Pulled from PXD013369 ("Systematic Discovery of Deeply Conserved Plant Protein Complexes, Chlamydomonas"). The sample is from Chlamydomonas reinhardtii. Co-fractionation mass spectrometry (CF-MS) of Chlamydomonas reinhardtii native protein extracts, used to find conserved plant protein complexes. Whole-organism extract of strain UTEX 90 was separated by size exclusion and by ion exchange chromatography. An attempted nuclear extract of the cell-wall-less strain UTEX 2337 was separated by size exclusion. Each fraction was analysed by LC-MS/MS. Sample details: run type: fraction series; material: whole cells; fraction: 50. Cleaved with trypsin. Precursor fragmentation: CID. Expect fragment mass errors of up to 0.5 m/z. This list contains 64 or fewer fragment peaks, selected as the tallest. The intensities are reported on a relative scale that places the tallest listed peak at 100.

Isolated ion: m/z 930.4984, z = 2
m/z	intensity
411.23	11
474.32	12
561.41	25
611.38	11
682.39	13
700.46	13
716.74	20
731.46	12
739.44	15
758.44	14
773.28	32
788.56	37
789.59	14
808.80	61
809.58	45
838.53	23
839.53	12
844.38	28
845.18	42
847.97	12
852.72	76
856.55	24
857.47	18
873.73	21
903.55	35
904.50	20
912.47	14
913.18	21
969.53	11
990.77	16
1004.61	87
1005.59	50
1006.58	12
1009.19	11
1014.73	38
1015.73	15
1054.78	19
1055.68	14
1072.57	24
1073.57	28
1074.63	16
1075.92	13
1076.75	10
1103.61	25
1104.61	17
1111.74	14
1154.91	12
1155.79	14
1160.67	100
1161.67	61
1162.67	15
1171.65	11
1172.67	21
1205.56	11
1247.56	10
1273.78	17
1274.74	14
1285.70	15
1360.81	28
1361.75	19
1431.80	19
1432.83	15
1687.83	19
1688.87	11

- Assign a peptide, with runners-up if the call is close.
  EWLASLGVTDGGLSSLVR - 99%

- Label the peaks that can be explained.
  411.23 b(3)-H2O+, 474.32 y(4)+, 561.41 y(5)+, 682.39 b(6)-H2O+, 700.46 b(6)+, 716.74 y(15)++, 731.46 y(7)+, 739.44 b(7)-H2O+, 773.28 y(16)++, 788.56 y(8)+, 789.59 y(8)+ isotope, 838.53 b(8)-H2O+, 839.53 b(8)-H2O+ isotope, 856.55 b(8)+, 903.55 y(9)+, 904.50 y(9)+ isotope, 1004.61 y(10)+, 1005.59 y(10)+ isotope, 1072.57 b(10)+, 1103.61 y(11)+, 1104.61 y(11)+ isotope, 1160.67 y(12)+, 1161.67 y(12)+ isotope, 1273.78 y(13)+, 1274.74 y(13)+ isotope, 1360.81 y(14)+, 1361.75 y(14)+ isotope, 1431.80 y(15)+, 1432.83 y(15)+ isotope

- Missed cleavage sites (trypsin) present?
  It has none.

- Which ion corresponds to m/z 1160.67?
  m/z: 1160.67 | Ion: y(12)+ | Description: the last 12 residues (GVTDGGLSSLVR), charge 1+